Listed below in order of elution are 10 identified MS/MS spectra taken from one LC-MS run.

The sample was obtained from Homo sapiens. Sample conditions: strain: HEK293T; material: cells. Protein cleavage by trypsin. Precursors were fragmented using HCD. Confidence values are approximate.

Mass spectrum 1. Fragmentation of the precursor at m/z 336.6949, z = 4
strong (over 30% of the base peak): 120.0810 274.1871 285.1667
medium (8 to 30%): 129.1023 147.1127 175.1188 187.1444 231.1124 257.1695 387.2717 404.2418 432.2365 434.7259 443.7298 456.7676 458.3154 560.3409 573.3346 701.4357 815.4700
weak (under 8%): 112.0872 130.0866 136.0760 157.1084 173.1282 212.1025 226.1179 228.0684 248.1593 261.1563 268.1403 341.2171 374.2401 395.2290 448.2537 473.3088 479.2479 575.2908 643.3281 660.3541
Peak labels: y1 = 175.1188, y2 = 274.1871, y3 = 387.2717, y5 = 573.3346, y6 = 701.4357, y7 = 815.4700, y8²⁺ = 456.7676, b2 = 285.1667, b3 = 432.2365, b5 = 643.3281, b7²⁺ = 443.7298, b8²⁺ = 479.2479, y1-H2O = 157.1084, y8-NH3²⁺ = 448.2537, b2-NH3 = 268.1403, b7-H2O²⁺ = 434.7259, a2 = 257.1695, a3 = 404.2418, internal-PN = 212.1025, imm. R-NH3 = 112.0872, imm. F = 120.0810
Putative IDs:
1. RQFPNKDALVR [very high]
Residues the ladder does not order: R1-Q2

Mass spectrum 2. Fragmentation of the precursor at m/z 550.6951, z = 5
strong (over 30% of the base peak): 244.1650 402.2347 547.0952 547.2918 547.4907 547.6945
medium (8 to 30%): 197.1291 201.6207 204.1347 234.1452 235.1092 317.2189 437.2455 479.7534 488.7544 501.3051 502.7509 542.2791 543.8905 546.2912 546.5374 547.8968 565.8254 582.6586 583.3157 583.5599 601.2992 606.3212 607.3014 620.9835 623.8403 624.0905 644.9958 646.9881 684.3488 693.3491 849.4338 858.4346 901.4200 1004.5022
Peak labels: y2 = 234.1452, y4 = 402.2347, y4²⁺ = 201.6207, y5 = 501.3051, y11²⁺ = 565.8254, y17³⁺ = 582.6586, b8 = 1004.5022, b8²⁺ = 502.7509, b12²⁺ = 693.3491, b16³⁺ = 607.3014, b17³⁺ = 644.9958, b12-H2O²⁺ = 684.3488, parent-H2O⁵⁺ = 547.0952, parent-NH3⁵⁺ = 547.2918, internal-PV = 197.1291, parent-NH3⁵⁺+i = 547.4907, parent-NH3⁵⁺+2i = 547.6945, parent-NH3⁵⁺+3i = 547.8968
Putative IDs:
1. EQDQRPLHPVANPHAEISTKVPASK [high]
Residues the ladder does not order: E1-H8, P9-N12, P13-H14, A15-E16, S18-K20, P22-A23, S24-K25

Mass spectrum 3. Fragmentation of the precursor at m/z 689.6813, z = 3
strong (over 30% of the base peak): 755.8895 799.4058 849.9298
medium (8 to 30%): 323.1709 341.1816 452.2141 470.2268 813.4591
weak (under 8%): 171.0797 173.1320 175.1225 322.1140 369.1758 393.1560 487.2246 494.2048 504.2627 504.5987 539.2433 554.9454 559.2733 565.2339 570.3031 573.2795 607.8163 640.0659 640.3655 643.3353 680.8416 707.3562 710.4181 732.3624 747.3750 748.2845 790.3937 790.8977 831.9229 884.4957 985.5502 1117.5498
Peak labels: y10²⁺ = 607.8163, y11²⁺ = 643.3353, y12²⁺ = 707.3562, y13²⁺ = 755.8895, y14²⁺ = 799.4058, y15²⁺ = 849.9298, b4 = 369.1758, b5 = 470.2268, y13-NH3²⁺ = 747.3750, y14-H2O²⁺ = 790.3937, y14-NH3²⁺ = 790.8977, b5-H2O = 452.2141, b6-H2O = 539.2433, a4 = 341.1816
Putative IDs:
1. [-17.0265]-QGSITSPQANEQSVTPQRR [high]
Residues the ladder does not order: Q1-I4, N10-R19

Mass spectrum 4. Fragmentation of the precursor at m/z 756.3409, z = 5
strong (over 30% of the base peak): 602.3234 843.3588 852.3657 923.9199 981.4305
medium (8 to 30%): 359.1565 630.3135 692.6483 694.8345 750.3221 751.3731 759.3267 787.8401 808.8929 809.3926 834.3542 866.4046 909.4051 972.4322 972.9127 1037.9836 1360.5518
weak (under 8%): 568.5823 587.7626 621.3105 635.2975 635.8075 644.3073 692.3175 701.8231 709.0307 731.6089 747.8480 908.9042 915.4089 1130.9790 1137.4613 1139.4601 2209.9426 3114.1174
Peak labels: y5 = 602.3234, y11²⁺ = 630.3135, y12²⁺ = 694.8345, y13²⁺ = 751.3731, y14²⁺ = 808.8929, y15²⁺ = 866.4046, y16²⁺ = 923.9199, y17²⁺ = 981.4305, y18²⁺ = 1037.9836, y18³⁺ = 692.3175, b10²⁺ = 587.7626, b11²⁺ = 644.3073, b12²⁺ = 701.8231, b13²⁺ = 759.3267, b14²⁺ = 787.8401, b15²⁺ = 852.3657, b15³⁺ = 568.5823, b16²⁺ = 908.9042, y11-H2O²⁺ = 621.3105, y16-NH3²⁺ = 915.4089, y17-H2O²⁺ = 972.4322, y17-NH3²⁺ = 972.9127, b11-H2O²⁺ = 635.2975, b13-H2O²⁺ = 750.3221, b15-H2O²⁺ = 843.3588, y14²⁺+i = 809.3926, b16²⁺+i = 909.4051
Putative IDs:
1. EKKKEDDDGEIDDGEIDDDDLEEGEVKDPSDRK [high]
Residues the ladder does not order: E1-E10, E23-D28, P29-K33

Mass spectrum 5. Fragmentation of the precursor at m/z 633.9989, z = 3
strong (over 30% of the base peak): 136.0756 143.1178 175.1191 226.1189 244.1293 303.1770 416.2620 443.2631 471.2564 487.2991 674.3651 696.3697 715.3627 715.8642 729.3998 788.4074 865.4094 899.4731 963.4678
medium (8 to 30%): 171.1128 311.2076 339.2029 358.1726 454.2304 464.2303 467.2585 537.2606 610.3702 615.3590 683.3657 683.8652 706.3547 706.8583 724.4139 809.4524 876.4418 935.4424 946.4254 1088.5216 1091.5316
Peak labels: y1 = 175.1191, y2 = 303.1770, y3 = 416.2620, y4 = 487.2991, y5 = 615.3590, y6 = 729.3998, y7 = 876.4418, y8 = 963.4678, y9 = 1091.5316, y13²⁺ = 715.3627, b2 = 244.1293, b3 = 358.1726, b4 = 471.2564, b7 = 696.3697, b8 = 809.4524, y8-CH4SO = 899.4731, y9-H2O²⁺ = 537.2606, y13-CH4SO²⁺ = 683.3657, y13-H2O²⁺ = 706.3547, y13-NH3²⁺ = 706.8583, b2-H2O = 226.1189, b4-NH3 = 454.2304, a4 = 443.2631, internal-GL-CO = 143.1178, internal-GL = 171.1128, internal-IPAG = 339.2029, internal-PAGLQ = 467.2585, y13-CH4SO²⁺+i = 683.8652, y13²⁺+i = 715.8642
Putative IDs:
1. DKNIPAGLQSM[+15.9949]NQALQR [very high]
Residues the ladder does not order: D1-K2, P5-G7

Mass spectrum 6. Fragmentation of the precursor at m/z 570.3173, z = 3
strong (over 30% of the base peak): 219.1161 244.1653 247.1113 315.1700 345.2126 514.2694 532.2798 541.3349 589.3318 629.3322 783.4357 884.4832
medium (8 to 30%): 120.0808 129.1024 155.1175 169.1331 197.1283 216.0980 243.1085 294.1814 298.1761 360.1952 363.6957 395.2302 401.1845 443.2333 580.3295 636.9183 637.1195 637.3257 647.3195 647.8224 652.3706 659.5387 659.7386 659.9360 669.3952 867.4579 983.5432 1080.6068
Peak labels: y2 = 244.1653, y3 = 345.2126, y5 = 541.3349, y6 = 669.3952, y7 = 783.4357, y8 = 884.4832, y9 = 983.5432, y10 = 1080.6068, y11²⁺ = 589.3318, b2 = 247.1113, b3 = 360.1952, b5 = 532.2798, b6 = 629.3322, y1-H2O = 129.1024, y6-NH3 = 652.3706, y8-NH3 = 867.4579, y11-H2O²⁺ = 580.3295, b4-H2O = 443.2333, b5-H2O = 514.2694, a2 = 219.1161, internal-PV-CO = 169.1331, internal-PV = 197.1283, internal-TN = 216.0980, internal-NQ = 243.1085, internal-PPV = 294.1814, internal-PVT = 298.1761, internal-PPVT = 395.2302, internal-PPVTNQ = 637.3257
Putative IDs:
1. M[+15.9949]VITAPPVTNQPVTPK [very high]
Residues the ladder does not order: M1-V2, T4-A5, P12-V13, P15-K16

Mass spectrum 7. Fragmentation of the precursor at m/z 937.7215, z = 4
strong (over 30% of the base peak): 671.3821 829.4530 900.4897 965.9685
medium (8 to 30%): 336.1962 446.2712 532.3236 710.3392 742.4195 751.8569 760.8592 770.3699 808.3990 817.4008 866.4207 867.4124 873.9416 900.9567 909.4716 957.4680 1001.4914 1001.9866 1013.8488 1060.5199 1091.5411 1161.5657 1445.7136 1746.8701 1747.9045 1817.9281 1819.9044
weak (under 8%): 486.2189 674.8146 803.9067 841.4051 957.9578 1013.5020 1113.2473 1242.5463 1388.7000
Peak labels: y4 = 446.2712, y6 = 671.3821, y6²⁺ = 336.1962, y7 = 742.4195, y8 = 829.4530, y9 = 900.4897, y10 = 1060.5199, y11 = 1161.5657, y14 = 1388.7000, y15 = 1445.7136, y20²⁺ = 965.9685, b4 = 532.3236, b7 = 866.4207, b9 = 1091.5411, b12²⁺ = 674.8146, b13²⁺ = 710.3392, b14²⁺ = 760.8592, b15²⁺ = 817.4008, b16 = 1746.8701, b16²⁺ = 873.9416, b17 = 1817.9281, b17²⁺ = 909.4716, b19²⁺ = 1001.4914, y20-NH3²⁺ = 957.4680, b14-H2O²⁺ = 751.8569, b15-H2O²⁺ = 808.3990, b17-NH3²⁺ = 900.9567, internal-PSTEA = 486.2189, b19²⁺+i = 1001.9866
Putative IDs:
1. YRVLSSC[+57.0215]PQAGEATLLAPSTEAGGGLTC[+57.0215]ASAPQGTLR [very high]
Residues the ladder does not order: Y1-L4, S5-C7, P8-Q9, A10-E12, P18-S19, T20-A22, G24-L26, P32-Q33, G34-R37

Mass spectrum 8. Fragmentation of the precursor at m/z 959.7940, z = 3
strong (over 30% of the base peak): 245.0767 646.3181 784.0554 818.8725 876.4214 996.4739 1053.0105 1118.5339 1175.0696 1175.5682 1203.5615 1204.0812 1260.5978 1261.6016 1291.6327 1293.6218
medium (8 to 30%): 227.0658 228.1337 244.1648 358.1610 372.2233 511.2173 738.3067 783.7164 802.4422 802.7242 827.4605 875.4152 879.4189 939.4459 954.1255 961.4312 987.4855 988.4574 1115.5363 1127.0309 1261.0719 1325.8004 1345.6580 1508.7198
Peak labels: y7 = 879.4189, y11 = 1291.6327, y11²⁺ = 646.3181, y14²⁺ = 818.8725, y15²⁺ = 875.4152, y16²⁺ = 939.4459, y17²⁺ = 996.4739, y18²⁺ = 1053.0105, y20²⁺ = 1175.0696, y21²⁺ = 1203.5615, y22²⁺ = 1260.5978, b2 = 245.0767, b3 = 358.1610, b2-H2O = 227.0658, b5-H2O = 511.2173, parent-NH3³⁺ = 954.1255, internal-LN = 228.1337, y20²⁺+i = 1175.5682
Putative IDs:
1. EDLNGPFLNQLETDPSLDMKEQSTR [high]
Residues the ladder does not order: E1-D2, P6-F7, E12-D14, P15-D18, M19-R25

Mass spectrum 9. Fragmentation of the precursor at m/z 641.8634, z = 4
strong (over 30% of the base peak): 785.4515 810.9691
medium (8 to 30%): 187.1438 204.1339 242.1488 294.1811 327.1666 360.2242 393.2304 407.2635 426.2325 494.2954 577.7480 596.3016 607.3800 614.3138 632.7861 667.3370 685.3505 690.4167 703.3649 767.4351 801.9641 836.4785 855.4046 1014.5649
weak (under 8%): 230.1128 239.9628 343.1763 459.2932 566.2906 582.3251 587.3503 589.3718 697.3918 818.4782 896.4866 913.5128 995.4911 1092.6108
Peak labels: y2 = 204.1339, y4 = 360.2242, y5 = 459.2932, y6 = 587.3503, y6²⁺ = 294.1811, y8 = 785.4515, y8²⁺ = 393.2304, y9 = 913.5128, y10 = 1014.5649, y16²⁺ = 810.9691, b8 = 703.3649, y8-H2O = 767.4351, y9-NH3 = 896.4866, y16-H2O²⁺ = 801.9641, b4-H2O = 327.1666, b5-H2O = 426.2325, b7-H2O = 614.3138, b8-H2O = 685.3505, internal-TQ = 230.1128, internal-LQ = 242.1488, internal-PPVL = 407.2635, internal-PPVLS = 494.2954, internal-PTQVGV = 582.3251, internal-PPVLSL = 607.3800
Putative IDs:
1. TAATVTSALQPPVLSLTQPTQVGVGK [high]
Residues the ladder does not order: T1-A8, L9-Q10, P11-L16, P19-T20, G23-V24, G25-K26

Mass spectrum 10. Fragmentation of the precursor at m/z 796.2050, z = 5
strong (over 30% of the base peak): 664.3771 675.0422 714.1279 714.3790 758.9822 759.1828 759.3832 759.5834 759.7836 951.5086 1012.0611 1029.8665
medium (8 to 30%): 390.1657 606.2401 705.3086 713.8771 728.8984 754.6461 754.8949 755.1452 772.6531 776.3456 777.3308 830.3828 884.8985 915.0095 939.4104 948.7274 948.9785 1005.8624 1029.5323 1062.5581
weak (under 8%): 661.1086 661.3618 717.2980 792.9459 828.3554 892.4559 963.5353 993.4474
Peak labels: y11²⁺ = 664.3771, y12²⁺ = 728.8984, y13²⁺ = 792.9459, y15²⁺ = 915.0095, y16²⁺ = 963.5353, y17²⁺ = 1012.0611, y17³⁺ = 675.0422, y24³⁺ = 951.5086, y25³⁺ = 1005.8624, y26³⁺ = 1029.5323, y27³⁺ = 1062.5581, y32⁵⁺ = 758.9822, internal-PEY = 390.1657, internal-PEYSE = 606.2401, internal-PEYSEV = 705.3086, internal-PDYFGH = 717.2980, y32⁵⁺+i = 759.1828, y32⁵⁺+2i = 759.3832, y32⁵⁺+3i = 759.5834, y26³⁺+i = 1029.8665
Putative IDs:
1. SVPEYSEVAYPDYFGHIPPPFKEPILERPYGVQR [high]
Residues the ladder does not order: S1-V2, P3-E7, P11-I17, P20-F21, P24-R34